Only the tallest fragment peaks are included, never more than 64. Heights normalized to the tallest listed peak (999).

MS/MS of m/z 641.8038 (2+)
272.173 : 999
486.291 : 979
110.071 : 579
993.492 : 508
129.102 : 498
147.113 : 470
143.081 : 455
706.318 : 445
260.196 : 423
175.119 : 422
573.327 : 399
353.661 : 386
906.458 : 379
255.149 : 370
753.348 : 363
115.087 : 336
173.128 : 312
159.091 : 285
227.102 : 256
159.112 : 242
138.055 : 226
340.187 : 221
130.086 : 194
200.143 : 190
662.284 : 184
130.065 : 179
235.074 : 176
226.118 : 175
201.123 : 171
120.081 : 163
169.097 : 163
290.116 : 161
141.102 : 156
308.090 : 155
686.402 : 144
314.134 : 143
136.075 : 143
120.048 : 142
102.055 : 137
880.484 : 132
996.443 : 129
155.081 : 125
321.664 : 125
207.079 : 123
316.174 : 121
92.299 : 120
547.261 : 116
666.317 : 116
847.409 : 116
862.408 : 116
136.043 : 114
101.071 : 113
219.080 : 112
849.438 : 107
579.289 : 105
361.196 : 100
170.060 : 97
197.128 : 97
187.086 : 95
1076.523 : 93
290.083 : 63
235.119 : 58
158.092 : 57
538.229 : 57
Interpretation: AAM[Oxidation]SGM[Dioxidation]LSPELK
ID confidence: high, 90%
Modifications: oxidation on M3 and dioxidation on M6
Formula: C52H91N13O20S2
Share of listed intensity explained: 40%
Bonds covered: 9 of 11
Neutral mass: 1281.593 Da
Order not fixed by the main ion series: P9-E10
What each peak is: 102.055: imm. E, 115.087: a2, 129.102: y1-H2O, 130.086: y1-NH3, 143.081: b2, 147.113: y1, 226.118: b3-CH4SO, 260.196: y2, 290.116: b3, 308.090: internal SGM[Dioxidation], 314.134: internal SPE, 340.187: internal PEL, 486.291: y4, 573.327: y5, 686.402: y6, 849.438: y7, 906.458: y8, 993.492: y9, 1076.523: y10-CH4SO

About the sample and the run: The digesting enzyme was trypsin. Ions fragmented via HCD.